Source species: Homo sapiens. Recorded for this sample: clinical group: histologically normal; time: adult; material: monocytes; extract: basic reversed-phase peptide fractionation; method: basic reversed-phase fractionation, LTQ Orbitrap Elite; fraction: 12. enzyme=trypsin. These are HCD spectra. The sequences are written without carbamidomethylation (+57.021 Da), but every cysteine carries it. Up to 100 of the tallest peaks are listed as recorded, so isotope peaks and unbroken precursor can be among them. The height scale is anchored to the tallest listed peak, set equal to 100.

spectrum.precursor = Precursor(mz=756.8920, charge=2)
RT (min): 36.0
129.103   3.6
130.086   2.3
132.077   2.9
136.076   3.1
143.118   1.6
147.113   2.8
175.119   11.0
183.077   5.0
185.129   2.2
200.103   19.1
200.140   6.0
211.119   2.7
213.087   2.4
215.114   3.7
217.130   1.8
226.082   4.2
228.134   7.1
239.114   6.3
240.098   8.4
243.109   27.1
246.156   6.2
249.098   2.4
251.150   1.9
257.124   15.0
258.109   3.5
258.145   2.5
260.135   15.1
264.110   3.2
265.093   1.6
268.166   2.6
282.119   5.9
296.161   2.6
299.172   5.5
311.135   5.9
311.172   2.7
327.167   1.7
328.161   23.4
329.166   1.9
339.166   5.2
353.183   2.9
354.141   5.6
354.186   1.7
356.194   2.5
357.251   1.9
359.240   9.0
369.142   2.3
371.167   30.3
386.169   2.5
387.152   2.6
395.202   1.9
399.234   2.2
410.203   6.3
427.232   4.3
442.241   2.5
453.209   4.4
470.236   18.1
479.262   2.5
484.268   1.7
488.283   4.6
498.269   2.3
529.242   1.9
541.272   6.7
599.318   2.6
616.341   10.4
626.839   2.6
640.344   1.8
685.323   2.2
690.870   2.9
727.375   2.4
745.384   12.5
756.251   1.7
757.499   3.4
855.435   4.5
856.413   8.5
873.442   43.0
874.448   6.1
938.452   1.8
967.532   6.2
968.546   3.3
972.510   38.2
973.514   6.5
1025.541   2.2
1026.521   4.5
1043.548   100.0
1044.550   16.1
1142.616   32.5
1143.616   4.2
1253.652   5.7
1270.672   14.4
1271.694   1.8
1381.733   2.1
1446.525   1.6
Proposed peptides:
  [+43.0058]-AQQVAVQEQEIAR [0.99]
Modified residues: carbamylation on the N-terminus
Calculated mass: 1511.7692 Da
Error: +0.2 ppm
Backbone bonds with an ion: 11 of 12
Organism: Homo sapiens
Neutral mass: 1511.769 Da
Residues the ladder does not order: A1-Q2
Peak identities: 175.119 is y1; 185.129 is internal-IA; 200.140 is internal-QV-CO; 215.114 is a2; 226.082 is b2-NH3; 228.134 is internal-QV; 240.098 is internal-QE-H2O; 243.109 is b2; 246.156 is y2; 257.124 is internal-QQ; 258.109 is internal-QE; 299.172 is internal-QVA; 354.141 is b3-NH3; 356.194 is internal-QQV; 359.240 is y3; 369.142 is internal-EQE-H2O; 371.167 is b3; 386.169 is internal-QEQ; 387.152 is internal-EQE; 427.232 is internal-QQVA; 442.241 is a4; 453.209 is b4-NH3; 470.236 is b4; 488.283 is y4; 541.272 is b5; 599.318 is y5-NH3; 616.341 is y5; 626.839 is y11-H2O++; 640.344 is b6; 690.870 is y12-H2O++; 727.375 is y6-H2O; 745.384 is y6; 855.435 is y7-H2O; 856.413 is y7-NH3; 873.442 is y7; 874.448 is y7 isotope; 972.510 is y8; 973.514 is y8 isotope; 1025.541 is y9-H2O; 1026.521 is y9-NH3; 1043.548 is y9; 1044.550 is y9 isotope; 1142.616 is y10; 1143.616 is y10 isotope; 1253.652 is y11-NH3; 1270.672 is y11